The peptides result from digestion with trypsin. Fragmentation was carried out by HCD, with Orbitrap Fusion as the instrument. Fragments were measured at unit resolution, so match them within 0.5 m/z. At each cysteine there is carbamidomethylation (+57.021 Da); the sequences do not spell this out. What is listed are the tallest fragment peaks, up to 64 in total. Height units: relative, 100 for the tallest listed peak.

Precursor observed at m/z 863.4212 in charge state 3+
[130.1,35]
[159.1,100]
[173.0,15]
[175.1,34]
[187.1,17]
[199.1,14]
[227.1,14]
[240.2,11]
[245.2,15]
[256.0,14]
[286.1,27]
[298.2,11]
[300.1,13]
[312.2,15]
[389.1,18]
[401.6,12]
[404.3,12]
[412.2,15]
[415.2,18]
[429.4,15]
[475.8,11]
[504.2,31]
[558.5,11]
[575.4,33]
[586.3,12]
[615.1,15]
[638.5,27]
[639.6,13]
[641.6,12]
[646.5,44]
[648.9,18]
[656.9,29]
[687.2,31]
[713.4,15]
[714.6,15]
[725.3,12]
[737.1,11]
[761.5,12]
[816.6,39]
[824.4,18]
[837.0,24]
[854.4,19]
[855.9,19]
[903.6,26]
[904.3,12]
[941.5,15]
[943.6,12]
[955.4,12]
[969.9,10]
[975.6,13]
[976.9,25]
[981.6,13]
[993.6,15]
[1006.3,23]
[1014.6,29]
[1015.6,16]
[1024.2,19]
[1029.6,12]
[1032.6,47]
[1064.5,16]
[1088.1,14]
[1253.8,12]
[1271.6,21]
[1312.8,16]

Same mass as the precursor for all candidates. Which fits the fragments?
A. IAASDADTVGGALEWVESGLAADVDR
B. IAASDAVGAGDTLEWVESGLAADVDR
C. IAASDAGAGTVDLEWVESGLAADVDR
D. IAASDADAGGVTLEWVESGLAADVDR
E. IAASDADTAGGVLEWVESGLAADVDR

The answer is C.

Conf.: 99%
Labelled peaks: 159.1 (Imm-W), 175.1 (y(1)), 256.0 (b(3)), 389.1 (y(3)), 504.2 (y(4)), 575.4 (y(5)), 586.3 (b(7)), 646.5 (y(6)), 816.6 (y(8)), 903.6 (y(9)), 1014.6 (y(10)-18), 1015.6 (y(10)-18 isotope), 1029.6 (b(12)), 1032.6 (y(10)), 1271.6 (b(14))